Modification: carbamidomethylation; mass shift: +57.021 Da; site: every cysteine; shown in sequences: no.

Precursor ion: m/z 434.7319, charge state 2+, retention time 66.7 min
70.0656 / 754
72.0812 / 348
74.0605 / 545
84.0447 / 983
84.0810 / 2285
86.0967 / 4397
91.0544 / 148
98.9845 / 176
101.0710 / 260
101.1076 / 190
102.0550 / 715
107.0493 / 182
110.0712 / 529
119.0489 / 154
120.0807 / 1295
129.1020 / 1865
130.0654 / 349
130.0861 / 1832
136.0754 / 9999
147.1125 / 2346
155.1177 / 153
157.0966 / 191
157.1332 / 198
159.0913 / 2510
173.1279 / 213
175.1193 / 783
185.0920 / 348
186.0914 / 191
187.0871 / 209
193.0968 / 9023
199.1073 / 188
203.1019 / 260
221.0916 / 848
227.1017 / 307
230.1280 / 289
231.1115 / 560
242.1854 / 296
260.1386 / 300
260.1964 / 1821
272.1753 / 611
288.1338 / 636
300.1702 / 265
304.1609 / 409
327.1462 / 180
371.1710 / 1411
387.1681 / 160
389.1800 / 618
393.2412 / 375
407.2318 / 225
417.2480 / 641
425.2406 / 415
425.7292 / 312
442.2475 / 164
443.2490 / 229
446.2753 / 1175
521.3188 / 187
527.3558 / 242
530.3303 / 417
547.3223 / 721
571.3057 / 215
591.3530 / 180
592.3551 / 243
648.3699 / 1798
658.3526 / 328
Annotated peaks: 74.0605 [imm T], 84.0810 [imm K-17], 86.0967 [imm L/I], 101.1076 [imm K], 129.1020 [y1-18], 130.0861 [y1-17], 136.0754 [imm Y], 147.1125 [y1], 159.0913 [imm W], 185.0920 [int. TT-18], 193.0968 [a2], 203.1019 [int. TT], 221.0916 [b2], 242.1854 [y2-18], 260.1386 [int. TW-28], 260.1964 [y2], 272.1753 [int. WL-28], 288.1338 [int. TW], 300.1702 [int. WL], 371.1710 [int. TTW-18], 389.1800 [int. TTW], 425.7292 [parent-18(2+)], 446.2753 [y3], 547.3223 [y4], 648.3699 [y5]
Match: GYTTWLK
Match probability: 99%
Not ruled out: none found
PTMs: none; Calculated monoisotopic mass: 867.4491 Da; Precursor mass error: +0.2 ppm; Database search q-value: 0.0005; From protein: RDX (MEDL_36806, A0A8S3T3C9); Protein positions: 54-60; Observed mass: 867.449 Da; Residues the ladder does not order: G1-Y2

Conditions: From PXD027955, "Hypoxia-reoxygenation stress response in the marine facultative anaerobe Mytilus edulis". Species of origin: Mytilus edulis. Digestive gland mitochondria; Pro-Q Diamond phosphoprotein enrichment; short SDS-PAGE, in-gel reduction, alkylation, trypsin digestion, StageTip cleanup; nano-LC reversed phase ESI-MS/MS on Q Exactive Plus, label-free. Recorded for this sample: material: digestive gland mitochondria; extract: phosphoprotein enrichment; treatment: hypoxia-reoxygenation (10 min anoxia, 15 min reoxygenation). Digestion enzyme: trypsin.